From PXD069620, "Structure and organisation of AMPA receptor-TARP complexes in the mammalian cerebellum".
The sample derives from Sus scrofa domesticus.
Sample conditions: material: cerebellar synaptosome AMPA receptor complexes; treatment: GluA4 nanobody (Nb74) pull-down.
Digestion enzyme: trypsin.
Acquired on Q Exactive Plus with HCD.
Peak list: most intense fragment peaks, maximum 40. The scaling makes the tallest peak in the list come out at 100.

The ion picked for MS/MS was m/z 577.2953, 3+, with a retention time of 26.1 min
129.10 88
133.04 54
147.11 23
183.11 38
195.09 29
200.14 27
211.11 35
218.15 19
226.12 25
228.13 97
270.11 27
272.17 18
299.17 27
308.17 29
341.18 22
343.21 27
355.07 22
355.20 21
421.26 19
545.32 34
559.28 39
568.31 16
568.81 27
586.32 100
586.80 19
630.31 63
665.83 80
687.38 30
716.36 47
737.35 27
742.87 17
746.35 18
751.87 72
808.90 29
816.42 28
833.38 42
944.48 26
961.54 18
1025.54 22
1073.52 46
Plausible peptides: {"LNATASVEQEKSEAPR": "firm, 99%"}
Mods: none
Molecular formula: C71H120N22O28
Mass error: -0.1 ppm
Share of listed intensity explained: 50%
Annotated peaks: 272.17 y2 | 343.21 y3 | 559.28 y5 | 687.38 y6 | 816.42 y7 | 944.48 y8 | 1073.52 y9 | 586.80 y10^2 | 630.31 y11^2 | 665.83 y12^2 | 716.36 y13^2 | 751.87 y14^2 | 808.90 y15^2 | 228.13 b2 | 299.17 b3 | 742.87 y14-H2O^2 | 211.11 b2-NH3 | 200.14 a2
Probable co-eluting peptide: GHIISDGGC[Carbamidomethyl]SC[Carbamidomethyl]PGDVAK [z=3] - 147.11 y1 | 195.09 b2 | 218.15 y2 | 308.17 b3 | 421.26 b4 | 586.32 y6 | 737.35 b8 | 746.35 y7 | 833.38 y8